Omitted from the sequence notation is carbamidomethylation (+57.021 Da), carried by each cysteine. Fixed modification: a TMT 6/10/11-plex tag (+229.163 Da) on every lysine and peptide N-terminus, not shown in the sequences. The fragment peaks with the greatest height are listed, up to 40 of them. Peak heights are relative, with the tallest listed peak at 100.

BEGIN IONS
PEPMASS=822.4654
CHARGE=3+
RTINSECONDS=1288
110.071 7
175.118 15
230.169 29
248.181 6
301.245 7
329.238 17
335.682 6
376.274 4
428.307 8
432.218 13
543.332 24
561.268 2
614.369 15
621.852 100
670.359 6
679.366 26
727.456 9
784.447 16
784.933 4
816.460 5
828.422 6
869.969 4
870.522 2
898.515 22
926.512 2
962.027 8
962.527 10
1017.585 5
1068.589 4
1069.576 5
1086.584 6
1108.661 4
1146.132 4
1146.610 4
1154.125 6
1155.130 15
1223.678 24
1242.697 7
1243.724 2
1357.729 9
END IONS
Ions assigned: 175.118 is y1, 432.218 is y4, 561.268 is y5, 828.422 is y8, 1242.697 is y10, 621.852 is y10^2+, 1357.729 is y11, 679.366 is y11^2+, 784.447 is y13^2+, 869.969 is y15^2+, 926.512 is y16^2+, 962.027 is y17^2+, 329.238 is b1, 428.307 is b2, 543.332 is b3, 614.369 is b4, 727.456 is b5, 898.515 is b7, 1108.661 is b9, 1223.678 is b10, 1017.585 is b16^2+, 1146.132 is b19^2+, 670.359 is y11-18^2+, 301.245 is a1, 870.522 is a7, 816.460 is parent-18^3+, 230.169 is whole tag, 962.527 is y17^2+ iso1
Top candidate: VVDALGNPIDGKGPIEGAER, 99%
Modified residues: only the fixed ones | Elemental formula: C102[13C]8H183N27[15N]2O34 | Monoisotopic mass: 2464.3691 Da | Error: +2.1 ppm | Matched intensity: 85% | Cleavages seen: 12 of 19 | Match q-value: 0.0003 | Protein: ATP synthase subunit alpha (atpA, A0A222ESU1) | Residues the ladder does not order: G6-N7, P8-I9, G11-K12, G13-I15, G17-E19

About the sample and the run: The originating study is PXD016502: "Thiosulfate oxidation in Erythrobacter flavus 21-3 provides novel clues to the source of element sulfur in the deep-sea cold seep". This sample is of Qipengyuania flava origin. Sample conditions: strain: 21-3; genome: CP032228; material: cells; genotype: wild type; medium: 2216E marine broth in artificial seawater. Protease: trypsin. Precursors were fragmented using HCD; instrument: Q Exactive Plus.